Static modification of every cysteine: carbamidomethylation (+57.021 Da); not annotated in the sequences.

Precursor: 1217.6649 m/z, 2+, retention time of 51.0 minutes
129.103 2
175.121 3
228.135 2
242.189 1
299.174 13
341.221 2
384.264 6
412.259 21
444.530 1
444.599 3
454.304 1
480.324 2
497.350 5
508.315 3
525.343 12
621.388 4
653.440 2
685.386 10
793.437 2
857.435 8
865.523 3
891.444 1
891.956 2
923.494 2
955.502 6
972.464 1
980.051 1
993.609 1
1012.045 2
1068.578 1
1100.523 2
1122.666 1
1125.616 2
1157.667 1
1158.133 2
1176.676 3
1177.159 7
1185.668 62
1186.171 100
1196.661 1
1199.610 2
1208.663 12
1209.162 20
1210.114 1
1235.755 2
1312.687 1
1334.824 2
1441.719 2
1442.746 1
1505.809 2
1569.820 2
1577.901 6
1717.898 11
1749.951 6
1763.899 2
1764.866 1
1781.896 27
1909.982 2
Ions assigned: 175.121 y1, 685.386 y5, 857.435 y7, 972.464 y8, 1100.523 y9, 1312.687 y11, 1441.719 y12, 1569.820 y13, 1781.896 y15, 891.444 y15++, 1909.982 y16, 955.502 y16++, 1012.045 y17++, 1068.578 y18++, 1125.616 y19++, 299.174 b3, 412.259 b4, 525.343 b5, 653.440 b6, 865.523 b8, 993.609 b9, 1122.666 b10, 1235.755 b11, 1334.824 b12, 1577.901 b14, 1749.951 b16, 384.264 y3-NH3, 621.388 y5-CH4SO, 793.437 y7-CH4SO, 1505.809 y13-CH4SO, 1717.898 y15-CH4SO, 1763.899 y15-H2O, 1764.866 y15-NH3, 980.051 y17-CH4SO++, 508.315 b5-NH3, 497.350 a5, 1185.668 p-CH4SO++, 1208.663 p-H2O++, 1209.162 p-NH3++, 228.135 internal NL, 242.189 internal LK, 341.221 internal NLL, 1186.171 p-CH4SO++ 13C
Proposed peptide: IANLLKPDKEIVQDGDHM(ox)IIR, very high, 99%
Elemental formula: C106H180N30O33S | Calculated mass: 2433.3050 Da | From protein: Retinol-binding protein 1 (RBP1, P09455) | Location: 33-53 | Species: Homo sapiens

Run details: The sample was taken from Homo sapiens. Cleaved with trypsin. Frag. method: HCD.